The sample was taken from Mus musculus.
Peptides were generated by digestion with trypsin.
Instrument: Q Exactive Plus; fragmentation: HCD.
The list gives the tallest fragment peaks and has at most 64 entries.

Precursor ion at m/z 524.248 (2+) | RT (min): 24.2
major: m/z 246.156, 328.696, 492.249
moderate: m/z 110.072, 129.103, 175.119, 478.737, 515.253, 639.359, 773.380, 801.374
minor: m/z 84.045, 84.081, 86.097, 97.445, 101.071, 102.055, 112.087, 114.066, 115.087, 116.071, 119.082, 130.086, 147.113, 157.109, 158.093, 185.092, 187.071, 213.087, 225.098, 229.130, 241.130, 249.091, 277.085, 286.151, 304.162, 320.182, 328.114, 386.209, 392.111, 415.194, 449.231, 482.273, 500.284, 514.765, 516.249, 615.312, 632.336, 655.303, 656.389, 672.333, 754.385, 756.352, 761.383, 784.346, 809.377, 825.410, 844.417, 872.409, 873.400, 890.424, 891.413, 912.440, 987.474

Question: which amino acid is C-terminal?
Residue: arginine (R).

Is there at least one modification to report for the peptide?
Affirmative: oxidation on M1.

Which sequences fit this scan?
M[Oxidation]EDPVRER (highly likely)

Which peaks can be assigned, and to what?
y1 175.12; y2 304.16; y5 656.39; y5 2+ 328.70; y6 2+ 386.21; b2 277.09; b3 392.11; y1-H2O 157.11; y1-NH3 158.09; y2-H2O 286.15; y5-NH3 639.36; y5-NH3 2+ 320.18; y6-NH3 754.39; b2-CH4SO 213.09; b3-CH4SO 328.11; b7-CH4SO 809.38; a2 249.09; precursor-CH4SO 2+ 492.25; int. PVRE 482.27; immonium E-H2O 84.05; immonium E 102.06; immonium R-NH3 112.09

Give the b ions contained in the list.
b2 and b3.

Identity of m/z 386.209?
m/z 386.209 represents y6 2+, namely the last 6 residues (DPVRER), charge 2+.

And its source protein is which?
Ankyrin-2 (Ank2, Q8C8R3), residues 2043 to 2050.

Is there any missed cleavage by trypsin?
Missed after R6; count 1.